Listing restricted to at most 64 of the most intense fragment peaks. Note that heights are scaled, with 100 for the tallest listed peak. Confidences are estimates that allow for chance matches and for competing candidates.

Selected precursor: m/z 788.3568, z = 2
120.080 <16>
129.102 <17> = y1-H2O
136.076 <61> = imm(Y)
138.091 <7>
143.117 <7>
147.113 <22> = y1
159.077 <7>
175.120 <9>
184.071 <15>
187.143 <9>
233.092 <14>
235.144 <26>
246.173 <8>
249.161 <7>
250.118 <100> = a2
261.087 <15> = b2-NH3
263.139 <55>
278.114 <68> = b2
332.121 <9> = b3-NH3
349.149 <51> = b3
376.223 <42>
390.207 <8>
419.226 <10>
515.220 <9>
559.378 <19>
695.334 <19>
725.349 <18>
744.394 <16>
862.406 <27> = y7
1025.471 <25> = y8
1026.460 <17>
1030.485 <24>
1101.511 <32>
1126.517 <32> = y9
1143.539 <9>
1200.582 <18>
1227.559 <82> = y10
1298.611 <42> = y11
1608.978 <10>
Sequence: NYATTYTE(+57.02)ANGWK, leaning
Observed mass: 1574.699 Da

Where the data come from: Sampled organism(s): Flavobacterium johnsoniae. Sample conditions: strain: CJ1827 (streptomycin-resistant derivative of ATCC 17061); material: cell lysate; medium: Casitone Yeast Extract (CYE); extract: anti-GFP co-immunoprecipitation after DSSO cross-linking. The proteins underwent trypsin digestion. Instrument: Q Exactive Plus. Multiply charged fragments may be listed at their singly charged m/z, since the data were charge-deconvoluted.